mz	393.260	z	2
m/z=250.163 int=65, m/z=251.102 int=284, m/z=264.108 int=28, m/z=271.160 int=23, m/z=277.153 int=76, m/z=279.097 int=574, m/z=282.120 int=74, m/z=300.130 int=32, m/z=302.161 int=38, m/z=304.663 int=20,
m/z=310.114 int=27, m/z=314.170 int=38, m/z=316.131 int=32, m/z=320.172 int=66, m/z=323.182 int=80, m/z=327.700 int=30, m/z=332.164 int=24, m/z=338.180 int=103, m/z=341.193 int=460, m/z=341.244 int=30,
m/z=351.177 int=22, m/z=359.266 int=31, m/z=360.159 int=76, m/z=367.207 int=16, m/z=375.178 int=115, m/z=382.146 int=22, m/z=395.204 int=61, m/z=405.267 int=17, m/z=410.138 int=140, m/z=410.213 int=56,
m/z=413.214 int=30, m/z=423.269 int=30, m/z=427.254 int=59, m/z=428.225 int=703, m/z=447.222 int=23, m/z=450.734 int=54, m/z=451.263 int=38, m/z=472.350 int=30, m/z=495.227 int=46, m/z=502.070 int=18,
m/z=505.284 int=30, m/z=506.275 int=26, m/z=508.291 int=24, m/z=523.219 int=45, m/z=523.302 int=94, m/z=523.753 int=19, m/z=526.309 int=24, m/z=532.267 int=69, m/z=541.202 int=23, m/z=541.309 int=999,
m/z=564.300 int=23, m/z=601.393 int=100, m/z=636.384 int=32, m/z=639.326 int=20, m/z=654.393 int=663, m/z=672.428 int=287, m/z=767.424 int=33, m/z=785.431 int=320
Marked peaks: 359.27 y3, 472.35 y4, 601.39 y5, 672.43 y6, 314.17 b3, 427.25 b4
Peptide: IAELLVK - 0.90
Mods: none; Chemical formula: C37H68N8O10; Cleavages seen: 4 of 6; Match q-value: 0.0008; Neutral mass: 784.505 Da; Residues the ladder does not order: L5-K7
Probably mixed in: IYDMILSHGK (3+, m/z 392.87): 277.15 b2, 341.19 y3, 428.23 y4, 523.22 b4, 541.31 y5, 654.39 y6, 785.43 y7

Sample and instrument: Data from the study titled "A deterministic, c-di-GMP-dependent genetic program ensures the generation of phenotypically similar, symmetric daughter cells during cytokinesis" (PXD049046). Source species: Myxococcus xanthus. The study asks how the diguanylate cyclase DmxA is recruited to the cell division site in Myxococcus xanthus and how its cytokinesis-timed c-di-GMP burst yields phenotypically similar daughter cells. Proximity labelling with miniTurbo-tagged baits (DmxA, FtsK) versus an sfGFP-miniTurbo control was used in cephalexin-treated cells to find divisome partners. Experimental condition: material: cells; treatment: biotin 100 µM and cephalexin 35 µg/ml; time: 4 h; medium: 1% CTT liquid medium; extract: streptavidin enrichment of biotinylated proteins, on-bead tryptic digest. Enzyme used for proteolysis: trypsin. Data were collected with HCD fragmentation on Orbitrap Exploris 480.